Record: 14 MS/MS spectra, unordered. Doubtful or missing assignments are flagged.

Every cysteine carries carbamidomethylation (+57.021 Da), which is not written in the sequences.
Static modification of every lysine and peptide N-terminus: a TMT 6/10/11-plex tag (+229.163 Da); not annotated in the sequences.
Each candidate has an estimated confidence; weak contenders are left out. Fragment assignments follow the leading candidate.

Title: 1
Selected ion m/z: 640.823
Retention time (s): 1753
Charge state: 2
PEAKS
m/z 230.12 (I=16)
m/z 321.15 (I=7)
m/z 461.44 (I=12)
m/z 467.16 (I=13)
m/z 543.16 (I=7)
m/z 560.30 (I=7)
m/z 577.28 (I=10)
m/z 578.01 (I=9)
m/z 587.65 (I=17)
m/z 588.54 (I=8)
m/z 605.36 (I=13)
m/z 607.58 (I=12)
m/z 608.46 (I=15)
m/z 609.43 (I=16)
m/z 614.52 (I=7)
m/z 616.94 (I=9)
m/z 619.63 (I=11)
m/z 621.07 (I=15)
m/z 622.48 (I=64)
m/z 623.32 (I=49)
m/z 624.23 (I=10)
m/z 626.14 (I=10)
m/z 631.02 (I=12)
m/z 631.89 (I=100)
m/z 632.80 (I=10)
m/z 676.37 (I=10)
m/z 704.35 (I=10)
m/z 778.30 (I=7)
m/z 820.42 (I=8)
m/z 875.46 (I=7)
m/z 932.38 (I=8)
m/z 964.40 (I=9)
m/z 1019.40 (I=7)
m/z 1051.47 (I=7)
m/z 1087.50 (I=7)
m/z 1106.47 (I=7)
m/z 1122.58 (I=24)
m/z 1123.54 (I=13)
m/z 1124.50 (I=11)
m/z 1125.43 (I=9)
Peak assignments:
mz,ion
577.28,y6
676.37,y7
820.42,y9
964.40,y11
461.44,b3
605.36,b5
704.35,b6
875.46,b8
932.38,b9
1019.40,b10
1106.47,b11
560.30,y6-NH3
631.89,prec-H2O^2
Likeliest peptide: SGSGSVGNGSSR [0.99]
Cleavages seen: 8 of 11
Species: Homo sapiens
Observed mass: 1279.631 Da

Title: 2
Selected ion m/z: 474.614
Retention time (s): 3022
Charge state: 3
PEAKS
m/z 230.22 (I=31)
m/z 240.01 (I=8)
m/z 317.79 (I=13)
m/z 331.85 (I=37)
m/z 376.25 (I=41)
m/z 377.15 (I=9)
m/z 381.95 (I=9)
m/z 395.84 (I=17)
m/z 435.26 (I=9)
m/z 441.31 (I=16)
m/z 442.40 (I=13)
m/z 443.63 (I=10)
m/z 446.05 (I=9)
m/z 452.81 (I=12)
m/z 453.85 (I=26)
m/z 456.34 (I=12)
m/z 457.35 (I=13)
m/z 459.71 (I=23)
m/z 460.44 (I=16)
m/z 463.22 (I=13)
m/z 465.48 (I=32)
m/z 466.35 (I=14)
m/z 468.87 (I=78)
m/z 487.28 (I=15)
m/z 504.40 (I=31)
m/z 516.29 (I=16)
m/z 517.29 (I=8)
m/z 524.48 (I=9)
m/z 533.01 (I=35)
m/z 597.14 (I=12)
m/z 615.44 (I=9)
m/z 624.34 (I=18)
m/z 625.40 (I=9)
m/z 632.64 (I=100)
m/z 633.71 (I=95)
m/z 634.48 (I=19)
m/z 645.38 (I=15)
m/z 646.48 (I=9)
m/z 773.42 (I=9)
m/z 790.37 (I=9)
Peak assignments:
mz,ion
376.25,y1
504.40,y2
632.64,y3
331.85,b3^2
790.37,b4
395.84,b4^2
459.71,b5^2
487.28,y2-NH3
615.44,y3-NH3
516.29,b2-NH3
645.38,b3-NH3
468.87,prec-H2O^3
377.15,y1 isotope
Likeliest peptide: RFEQQQK [0.99]
Cleavages seen: 4 of 6
Species: Homo sapiens
Observed mass: 1420.820 Da

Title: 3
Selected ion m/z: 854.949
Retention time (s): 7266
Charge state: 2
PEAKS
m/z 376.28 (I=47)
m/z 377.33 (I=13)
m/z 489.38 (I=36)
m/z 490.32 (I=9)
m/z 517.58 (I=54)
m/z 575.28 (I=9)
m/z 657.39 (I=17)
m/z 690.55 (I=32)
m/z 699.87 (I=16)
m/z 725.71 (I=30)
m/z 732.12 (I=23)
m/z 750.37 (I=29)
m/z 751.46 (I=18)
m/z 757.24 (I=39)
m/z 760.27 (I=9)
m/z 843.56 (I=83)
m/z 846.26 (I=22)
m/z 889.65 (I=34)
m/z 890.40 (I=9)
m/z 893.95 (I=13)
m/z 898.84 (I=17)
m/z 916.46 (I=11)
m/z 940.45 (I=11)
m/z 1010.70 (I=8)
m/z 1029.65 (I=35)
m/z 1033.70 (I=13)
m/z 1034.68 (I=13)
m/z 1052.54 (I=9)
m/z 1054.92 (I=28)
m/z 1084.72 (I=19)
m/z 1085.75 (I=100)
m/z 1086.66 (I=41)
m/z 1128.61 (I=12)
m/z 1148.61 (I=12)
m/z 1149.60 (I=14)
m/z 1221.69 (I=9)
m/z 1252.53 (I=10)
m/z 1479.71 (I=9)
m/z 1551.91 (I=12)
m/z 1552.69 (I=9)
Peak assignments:
mz,ion
1052.54,y9
1252.53,y11
657.39,b4
916.46,b6
1128.61,b8
760.27,a5
846.26,prec-H2O^2
Likeliest peptide: NIAEMQVLGGYER [0.90]
Cleavages seen: 4 of 12
Species: Homo sapiens
Observed mass: 1707.883 Da

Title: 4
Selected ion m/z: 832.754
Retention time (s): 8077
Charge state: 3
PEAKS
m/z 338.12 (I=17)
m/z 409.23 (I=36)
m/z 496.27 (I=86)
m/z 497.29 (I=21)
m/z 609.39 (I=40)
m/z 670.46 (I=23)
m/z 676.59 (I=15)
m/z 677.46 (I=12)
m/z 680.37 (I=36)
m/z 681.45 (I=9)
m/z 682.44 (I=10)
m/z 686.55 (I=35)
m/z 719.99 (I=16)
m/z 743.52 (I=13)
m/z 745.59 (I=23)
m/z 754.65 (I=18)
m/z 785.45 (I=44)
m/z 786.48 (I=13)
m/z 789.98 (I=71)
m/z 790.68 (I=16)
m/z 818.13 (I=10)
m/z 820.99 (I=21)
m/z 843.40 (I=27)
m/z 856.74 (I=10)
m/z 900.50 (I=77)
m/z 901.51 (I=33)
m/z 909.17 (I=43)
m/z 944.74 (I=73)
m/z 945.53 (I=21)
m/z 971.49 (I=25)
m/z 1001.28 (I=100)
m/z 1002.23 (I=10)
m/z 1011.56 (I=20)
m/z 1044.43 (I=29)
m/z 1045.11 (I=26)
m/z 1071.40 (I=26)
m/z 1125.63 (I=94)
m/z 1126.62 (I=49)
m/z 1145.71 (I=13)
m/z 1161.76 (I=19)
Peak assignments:
mz,ion
338.12,y2
409.23,y3
496.27,y4
609.39,y5
680.37,y6
843.40,y7
900.50,y8
971.49,y9
1145.71,y11
686.55,y13^2
743.52,y14^2
856.74,y16^2
670.46,b4
785.45,b5
1011.56,b7
1125.63,b8
676.59,b10^2
719.99,b11^2
909.17,b15^2
944.74,b16^2
1001.28,b17^2
1044.43,b18^2
1161.76,b20^2
754.65,b12-H2O^2
789.98,b13-H2O^2
497.29,y4 isotope
681.45,y6 isotope
786.48,b5 isotope
901.51,y8 isotope
1126.62,b8 isotope
Likeliest peptide: VLEVDPENPESSAGYAISAYR [0.99]
Cleavages seen: 15 of 20
Species: Homo sapiens
Observed mass: 2495.240 Da

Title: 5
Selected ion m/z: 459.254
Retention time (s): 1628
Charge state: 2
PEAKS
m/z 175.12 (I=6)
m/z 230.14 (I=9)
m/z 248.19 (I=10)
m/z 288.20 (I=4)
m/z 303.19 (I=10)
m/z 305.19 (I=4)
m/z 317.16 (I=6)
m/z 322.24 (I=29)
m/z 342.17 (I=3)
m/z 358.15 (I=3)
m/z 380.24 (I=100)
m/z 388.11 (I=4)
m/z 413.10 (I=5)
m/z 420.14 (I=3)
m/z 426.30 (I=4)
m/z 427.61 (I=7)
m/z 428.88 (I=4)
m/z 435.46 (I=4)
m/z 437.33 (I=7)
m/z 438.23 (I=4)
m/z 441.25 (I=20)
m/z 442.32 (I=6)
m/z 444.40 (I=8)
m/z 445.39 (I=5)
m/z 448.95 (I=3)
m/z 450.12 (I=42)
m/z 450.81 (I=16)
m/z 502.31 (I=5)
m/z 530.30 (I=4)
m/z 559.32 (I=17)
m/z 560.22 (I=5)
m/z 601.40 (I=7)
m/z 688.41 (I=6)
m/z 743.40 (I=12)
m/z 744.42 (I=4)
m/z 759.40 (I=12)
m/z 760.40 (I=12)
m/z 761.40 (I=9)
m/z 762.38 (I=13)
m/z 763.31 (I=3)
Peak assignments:
mz,ion
175.12,y1
530.30,y6
601.40,y7
317.16,b1
388.11,b2
502.31,b4
559.32,b5
743.40,b7
342.17,y3-NH3
450.12,prec-H2O^2
560.22,b5 isotope
744.42,b7 isotope
Likeliest peptide: SAGGGPSR [0.99]
Cleavages seen: 5 of 7
Species: Homo sapiens
Observed mass: 916.493 Da

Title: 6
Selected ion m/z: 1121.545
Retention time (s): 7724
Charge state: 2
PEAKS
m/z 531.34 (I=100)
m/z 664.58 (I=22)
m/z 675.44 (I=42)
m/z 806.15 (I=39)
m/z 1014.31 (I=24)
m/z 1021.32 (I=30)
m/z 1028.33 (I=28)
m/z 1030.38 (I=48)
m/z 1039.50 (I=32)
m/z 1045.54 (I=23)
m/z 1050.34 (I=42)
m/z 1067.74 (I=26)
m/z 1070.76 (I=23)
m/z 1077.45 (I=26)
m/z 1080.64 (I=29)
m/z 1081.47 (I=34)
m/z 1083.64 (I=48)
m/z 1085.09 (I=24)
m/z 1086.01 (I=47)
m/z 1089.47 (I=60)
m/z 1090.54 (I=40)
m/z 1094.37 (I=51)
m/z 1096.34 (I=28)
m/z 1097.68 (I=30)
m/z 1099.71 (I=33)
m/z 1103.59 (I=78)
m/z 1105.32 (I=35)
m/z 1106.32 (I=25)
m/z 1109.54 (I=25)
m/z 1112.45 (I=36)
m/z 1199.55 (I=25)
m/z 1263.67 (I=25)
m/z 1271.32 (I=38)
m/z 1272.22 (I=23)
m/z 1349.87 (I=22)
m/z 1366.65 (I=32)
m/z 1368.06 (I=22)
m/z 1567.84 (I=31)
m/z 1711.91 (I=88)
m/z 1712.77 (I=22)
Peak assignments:
mz,ion
1567.84,y14
1711.91,y16
531.34,b3
675.44,b5
1045.54,b9
1112.45,prec-H2O^2
1712.77,y16 isotope
Likeliest peptide: SVDGSPTTAFTVLECEGSR [0.60] or something else [0.40]
Observed mass: 2241.075 Da

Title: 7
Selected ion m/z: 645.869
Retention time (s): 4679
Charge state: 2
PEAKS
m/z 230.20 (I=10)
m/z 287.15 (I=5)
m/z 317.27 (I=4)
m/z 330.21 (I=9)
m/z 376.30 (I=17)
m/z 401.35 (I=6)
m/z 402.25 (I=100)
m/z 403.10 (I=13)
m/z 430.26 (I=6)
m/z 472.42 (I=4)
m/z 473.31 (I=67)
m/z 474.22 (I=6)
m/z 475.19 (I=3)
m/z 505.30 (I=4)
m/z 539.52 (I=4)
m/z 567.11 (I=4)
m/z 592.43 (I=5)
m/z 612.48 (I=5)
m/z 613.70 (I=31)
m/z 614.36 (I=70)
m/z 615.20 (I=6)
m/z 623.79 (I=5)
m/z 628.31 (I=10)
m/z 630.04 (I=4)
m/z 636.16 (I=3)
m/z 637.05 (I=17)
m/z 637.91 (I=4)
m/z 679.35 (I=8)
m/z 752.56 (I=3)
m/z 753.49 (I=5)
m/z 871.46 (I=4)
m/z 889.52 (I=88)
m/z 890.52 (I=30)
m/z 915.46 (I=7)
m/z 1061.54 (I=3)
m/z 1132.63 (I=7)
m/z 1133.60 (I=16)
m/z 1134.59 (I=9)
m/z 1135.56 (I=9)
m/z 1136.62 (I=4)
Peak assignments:
mz,ion
376.30,y1
505.30,y2
592.43,y3
679.35,y4
889.52,y6
287.15,b1
402.25,b2
612.48,b4
915.46,b7
871.46,y6-H2O
637.05,prec-H2O^2
403.10,b2 isotope
890.52,y6 isotope
Likeliest peptide: GDPLSSEK [0.99]
Cleavages seen: 6 of 7
Species: Homo sapiens
Observed mass: 1289.723 Da

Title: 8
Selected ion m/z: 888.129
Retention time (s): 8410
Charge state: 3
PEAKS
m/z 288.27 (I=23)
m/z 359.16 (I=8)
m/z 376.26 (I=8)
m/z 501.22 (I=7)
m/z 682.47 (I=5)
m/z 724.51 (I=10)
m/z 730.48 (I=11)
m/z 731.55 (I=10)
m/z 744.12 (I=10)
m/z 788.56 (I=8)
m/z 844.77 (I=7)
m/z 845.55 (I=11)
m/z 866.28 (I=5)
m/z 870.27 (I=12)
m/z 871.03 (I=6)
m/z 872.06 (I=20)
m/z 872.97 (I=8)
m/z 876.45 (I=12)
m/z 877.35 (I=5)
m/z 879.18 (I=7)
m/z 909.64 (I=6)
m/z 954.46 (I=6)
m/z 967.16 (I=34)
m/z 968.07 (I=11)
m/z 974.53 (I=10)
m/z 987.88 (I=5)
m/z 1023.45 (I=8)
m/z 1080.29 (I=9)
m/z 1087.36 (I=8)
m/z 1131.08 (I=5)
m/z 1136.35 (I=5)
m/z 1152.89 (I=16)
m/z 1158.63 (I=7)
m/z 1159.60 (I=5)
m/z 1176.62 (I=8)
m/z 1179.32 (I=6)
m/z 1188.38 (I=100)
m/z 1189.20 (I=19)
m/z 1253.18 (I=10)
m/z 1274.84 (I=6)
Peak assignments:
mz,ion
288.27,y2
730.48,y6
1152.89,y20^2
359.16,b1
682.47,b4
1176.62,b8
724.51,b10^2
788.56,b12^2
967.16,b15^2
1023.45,b16^2
1080.29,b17^2
1131.08,b18^2
1188.38,b19^2
1179.32,b19-H2O^2
744.12,y13^2 or b11-H2O^2
845.55,b5 or y7
974.53,y8 or b6
Likeliest peptide: EPLIYESDRDGAIEDIITDLR [0.99]
Cleavages seen: 10 of 20
Species: Homo sapiens
Observed mass: 2661.365 Da

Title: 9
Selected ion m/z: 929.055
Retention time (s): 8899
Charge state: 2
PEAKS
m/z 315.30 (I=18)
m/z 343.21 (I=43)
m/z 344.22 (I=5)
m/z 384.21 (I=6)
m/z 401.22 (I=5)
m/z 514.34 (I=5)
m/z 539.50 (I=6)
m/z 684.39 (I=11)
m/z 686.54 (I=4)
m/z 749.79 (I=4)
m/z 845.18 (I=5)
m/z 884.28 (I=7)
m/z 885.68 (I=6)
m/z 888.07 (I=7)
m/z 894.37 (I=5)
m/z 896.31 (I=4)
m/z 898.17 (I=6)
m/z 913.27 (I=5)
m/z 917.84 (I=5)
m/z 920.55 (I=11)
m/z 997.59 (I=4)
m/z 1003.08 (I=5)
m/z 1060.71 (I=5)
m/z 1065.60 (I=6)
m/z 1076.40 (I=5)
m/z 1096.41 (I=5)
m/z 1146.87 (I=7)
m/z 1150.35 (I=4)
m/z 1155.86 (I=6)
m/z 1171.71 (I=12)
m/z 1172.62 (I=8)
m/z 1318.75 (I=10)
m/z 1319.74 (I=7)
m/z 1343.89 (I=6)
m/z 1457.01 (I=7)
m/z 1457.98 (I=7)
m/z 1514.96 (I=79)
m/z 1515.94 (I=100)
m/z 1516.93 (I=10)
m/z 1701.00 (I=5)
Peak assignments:
mz,ion
401.22,y3
514.34,y4
684.39,y6
997.59,y9
1171.71,y11
1318.75,y12
1514.96,y14
343.21,b1
539.50,b3
686.54,b4
1060.71,b8
1343.89,b11
1457.01,b12
384.21,y3-NH3
1155.86,b9-H2O
315.30,a1
1172.62,y11 isotope
1319.74,y12 isotope
1457.98,b12 isotope
Likeliest peptide: LPVFSSLSLGLLPER [0.99]
Cleavages seen: 8 of 14
Species: Homo sapiens
Observed mass: 1856.095 Da

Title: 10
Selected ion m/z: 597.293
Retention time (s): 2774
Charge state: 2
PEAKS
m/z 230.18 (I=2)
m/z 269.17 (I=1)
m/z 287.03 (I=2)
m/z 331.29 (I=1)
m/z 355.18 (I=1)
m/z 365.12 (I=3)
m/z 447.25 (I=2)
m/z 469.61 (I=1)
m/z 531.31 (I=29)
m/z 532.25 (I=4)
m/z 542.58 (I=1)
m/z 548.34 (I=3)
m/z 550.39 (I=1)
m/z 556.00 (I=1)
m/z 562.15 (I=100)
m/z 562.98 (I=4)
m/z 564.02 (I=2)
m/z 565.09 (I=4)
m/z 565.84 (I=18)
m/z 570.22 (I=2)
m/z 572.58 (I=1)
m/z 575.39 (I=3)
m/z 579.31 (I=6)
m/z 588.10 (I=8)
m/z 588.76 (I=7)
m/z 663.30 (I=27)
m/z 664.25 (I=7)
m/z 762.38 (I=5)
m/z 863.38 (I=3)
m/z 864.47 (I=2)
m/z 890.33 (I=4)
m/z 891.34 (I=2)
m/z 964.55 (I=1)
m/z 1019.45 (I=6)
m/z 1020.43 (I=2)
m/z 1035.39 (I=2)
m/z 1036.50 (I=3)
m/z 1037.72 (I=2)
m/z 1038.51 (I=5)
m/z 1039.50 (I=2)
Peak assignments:
mz,ion
531.31,y4
863.38,y7
548.34,b3
663.30,b4
762.38,b5
890.33,b6
1019.45,b7
588.10,prec-H2O^2
532.25,y4 isotope
664.25,b4 isotope
864.47,y7 isotope
891.34,b6 isotope
1020.43,b7 isotope
Likeliest peptide: TGCDVQER [0.99]
Cleavages seen: 6 of 7
Species: Homo sapiens
Observed mass: 1192.571 Da

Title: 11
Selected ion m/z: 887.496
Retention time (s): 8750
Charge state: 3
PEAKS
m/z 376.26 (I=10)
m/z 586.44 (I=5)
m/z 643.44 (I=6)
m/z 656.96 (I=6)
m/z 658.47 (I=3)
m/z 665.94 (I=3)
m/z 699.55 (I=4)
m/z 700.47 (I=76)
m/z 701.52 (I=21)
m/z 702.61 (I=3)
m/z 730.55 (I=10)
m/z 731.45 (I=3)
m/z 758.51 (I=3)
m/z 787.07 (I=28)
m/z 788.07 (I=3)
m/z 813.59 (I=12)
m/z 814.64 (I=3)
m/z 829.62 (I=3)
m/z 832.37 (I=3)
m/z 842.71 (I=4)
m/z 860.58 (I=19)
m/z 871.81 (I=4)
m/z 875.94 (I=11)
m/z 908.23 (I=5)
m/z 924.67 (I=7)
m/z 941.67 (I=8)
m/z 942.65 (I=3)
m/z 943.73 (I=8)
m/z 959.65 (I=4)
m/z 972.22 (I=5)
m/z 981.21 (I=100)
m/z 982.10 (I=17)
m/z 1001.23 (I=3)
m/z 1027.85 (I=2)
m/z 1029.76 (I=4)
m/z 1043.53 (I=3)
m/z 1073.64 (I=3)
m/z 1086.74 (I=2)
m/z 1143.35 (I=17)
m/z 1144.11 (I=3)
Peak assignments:
mz,ion
376.26,y1
700.47,y4
813.59,y5
941.67,y6
658.47,b4
829.62,b6
1073.64,b8
730.55,b12^2
787.07,b13^2
860.58,b14^2
981.21,b16^2
1029.76,b17^2
1086.74,b18^2
1143.35,b19^2
586.44,y3-NH3
701.52,y4 isotope
814.64,y5 isotope
942.65,y6 isotope
Likeliest peptide: IMALGNEDGSIEIFQIPNLK [0.90]
Cleavages seen: 11 of 19
Species: Homo sapiens
Observed mass: 2659.466 Da

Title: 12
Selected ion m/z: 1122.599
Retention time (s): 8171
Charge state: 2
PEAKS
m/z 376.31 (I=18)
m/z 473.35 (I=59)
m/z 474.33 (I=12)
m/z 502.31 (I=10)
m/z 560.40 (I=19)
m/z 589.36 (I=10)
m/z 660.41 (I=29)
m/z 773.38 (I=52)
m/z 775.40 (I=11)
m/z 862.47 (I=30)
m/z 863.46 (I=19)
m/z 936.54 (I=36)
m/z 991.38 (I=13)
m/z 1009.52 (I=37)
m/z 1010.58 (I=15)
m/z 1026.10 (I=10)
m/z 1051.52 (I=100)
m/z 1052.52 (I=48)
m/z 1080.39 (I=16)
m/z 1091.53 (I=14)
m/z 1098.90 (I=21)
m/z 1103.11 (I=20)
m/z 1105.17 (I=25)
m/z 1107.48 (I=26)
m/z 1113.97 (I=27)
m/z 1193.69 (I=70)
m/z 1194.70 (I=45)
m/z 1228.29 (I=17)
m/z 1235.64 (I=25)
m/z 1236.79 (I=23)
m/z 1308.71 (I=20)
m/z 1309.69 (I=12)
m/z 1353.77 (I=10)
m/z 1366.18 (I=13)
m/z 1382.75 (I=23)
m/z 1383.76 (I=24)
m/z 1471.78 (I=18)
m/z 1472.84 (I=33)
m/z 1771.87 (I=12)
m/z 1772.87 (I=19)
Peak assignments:
mz,ion
376.31,y1
473.35,y2
560.40,y3
775.40,y5
862.47,y6
1009.52,y7
1193.69,y9
1308.71,y10
1471.78,y11
502.31,b3
589.36,b4
660.41,b5
773.38,b6
936.54,b7
1051.52,b8
1235.64,b10
1382.75,b11
1771.87,b15
863.46,y6 isotope
1010.58,y7 isotope
1052.52,b8 isotope
1194.70,y9 isotope
1236.79,b10 isotope
1309.69,y10 isotope
1383.76,b11 isotope
Likeliest peptide: SGQSALYDALFSSQSPK [0.99]
Cleavages seen: 12 of 16
Observed mass: 2243.183 Da

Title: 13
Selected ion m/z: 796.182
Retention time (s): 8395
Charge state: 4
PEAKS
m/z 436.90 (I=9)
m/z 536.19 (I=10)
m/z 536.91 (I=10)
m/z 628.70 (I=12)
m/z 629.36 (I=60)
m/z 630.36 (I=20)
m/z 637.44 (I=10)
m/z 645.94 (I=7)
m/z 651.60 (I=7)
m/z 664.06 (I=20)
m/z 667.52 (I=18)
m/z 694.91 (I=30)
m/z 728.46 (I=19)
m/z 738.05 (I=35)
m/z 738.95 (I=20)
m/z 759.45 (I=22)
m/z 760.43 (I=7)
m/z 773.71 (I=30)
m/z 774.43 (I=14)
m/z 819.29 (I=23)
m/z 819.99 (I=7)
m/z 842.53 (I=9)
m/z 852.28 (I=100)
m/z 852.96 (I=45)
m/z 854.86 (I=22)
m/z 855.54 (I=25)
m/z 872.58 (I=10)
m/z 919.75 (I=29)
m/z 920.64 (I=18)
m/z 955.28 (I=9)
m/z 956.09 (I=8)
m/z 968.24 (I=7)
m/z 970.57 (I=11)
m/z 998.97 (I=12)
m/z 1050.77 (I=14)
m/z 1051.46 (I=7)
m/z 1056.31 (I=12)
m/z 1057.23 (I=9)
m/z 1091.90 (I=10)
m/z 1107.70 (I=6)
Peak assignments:
mz,ion
738.05,y14^2
773.71,y15^2
919.75,y17^2
955.28,y18^2
998.97,y19^2
1056.31,y20^2
1091.90,y21^2
759.45,b5
872.58,b6
854.86,y16^2 or b14^2
760.43,b5 isotope
Likeliest peptide: EVTTVLQADSAEYAQPLVGGIVGTLHQR [0.90]
Cleavages seen: 9 of 27
Species: Homo sapiens
Observed mass: 3180.699 Da

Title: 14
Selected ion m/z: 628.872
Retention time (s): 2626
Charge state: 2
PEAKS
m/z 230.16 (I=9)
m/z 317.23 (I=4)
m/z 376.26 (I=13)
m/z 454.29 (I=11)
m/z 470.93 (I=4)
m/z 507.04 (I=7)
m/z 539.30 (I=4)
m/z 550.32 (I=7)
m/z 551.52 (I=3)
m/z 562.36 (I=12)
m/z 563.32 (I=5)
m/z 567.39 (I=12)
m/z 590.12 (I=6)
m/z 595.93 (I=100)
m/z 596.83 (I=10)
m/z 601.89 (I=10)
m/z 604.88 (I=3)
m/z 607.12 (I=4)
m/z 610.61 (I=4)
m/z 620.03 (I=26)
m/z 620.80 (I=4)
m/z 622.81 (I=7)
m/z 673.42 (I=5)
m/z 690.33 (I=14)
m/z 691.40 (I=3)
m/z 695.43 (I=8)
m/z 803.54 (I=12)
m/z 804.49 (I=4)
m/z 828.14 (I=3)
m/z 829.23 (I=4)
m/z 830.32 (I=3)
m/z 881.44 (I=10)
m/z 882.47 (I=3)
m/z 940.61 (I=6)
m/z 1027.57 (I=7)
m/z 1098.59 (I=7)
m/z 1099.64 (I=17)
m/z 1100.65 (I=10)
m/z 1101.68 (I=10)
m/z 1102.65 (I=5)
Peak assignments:
mz,ion
376.26,y1
562.36,y3
690.33,y4
803.54,y5
940.61,y6
470.93,y6^2
317.23,b1
454.29,b2
567.39,b3
695.43,b4
881.44,b6
673.42,y4-NH3
550.32,b3-NH3
539.30,a3
620.03,prec-H2O^2
563.32,y3 isotope
691.40,y4 isotope
804.49,y5 isotope
882.47,b6 isotope
Likeliest peptide: SHLQGEK [0.99]
Cleavages seen: 5 of 6
Species: Homo sapiens
Observed mass: 1255.729 Da

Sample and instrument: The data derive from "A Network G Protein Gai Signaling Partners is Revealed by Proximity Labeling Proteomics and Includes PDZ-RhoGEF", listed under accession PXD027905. The sample was sourced from Homo sapiens. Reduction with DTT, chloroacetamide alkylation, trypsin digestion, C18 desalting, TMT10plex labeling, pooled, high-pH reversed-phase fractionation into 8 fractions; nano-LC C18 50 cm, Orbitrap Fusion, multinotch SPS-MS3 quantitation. Cleavage enzyme: trypsin. Instrument: Orbitrap Fusion, CID. Fragment tolerance: 0.5 m/z.